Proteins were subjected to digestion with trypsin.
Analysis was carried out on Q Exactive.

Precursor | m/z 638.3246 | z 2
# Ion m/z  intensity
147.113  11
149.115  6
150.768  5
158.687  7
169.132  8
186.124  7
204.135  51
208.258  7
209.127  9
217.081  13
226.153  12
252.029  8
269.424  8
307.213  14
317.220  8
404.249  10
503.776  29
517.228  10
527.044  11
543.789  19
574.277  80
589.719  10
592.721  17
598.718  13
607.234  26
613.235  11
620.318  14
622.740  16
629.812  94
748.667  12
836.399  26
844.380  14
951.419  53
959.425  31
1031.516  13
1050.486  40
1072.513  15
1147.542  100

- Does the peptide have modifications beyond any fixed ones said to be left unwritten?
  The answer is no.

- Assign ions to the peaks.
  147.113 = y1 +K | 204.135 = y2 +G | 317.220 = y3 +I | 404.249 = y4 +S | 620.318 = y6 +SE | 836.399 = y8 +SE | 951.419 = y9 +D | 1050.486 = y10 +V | 1147.542 = y11 +P | 574.277 = y11²⁺ | 226.153 = b2 +KP | 959.425 = b9 | 1072.513 = b10 +I | 186.124 = y2-H2O | 517.228 = y10-NH3²⁺ | 209.127 = b2-NH3 | 307.213 = b3-H2O | 629.812 = p-NH3²⁺ | 217.081 = internal SE

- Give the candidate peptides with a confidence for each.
  * KPVDSESESIGK, probability 99%

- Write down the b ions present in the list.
  b2, b9 and b10.

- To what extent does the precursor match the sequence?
  theoretical_mz=638.3250; error=-0.6 ppm.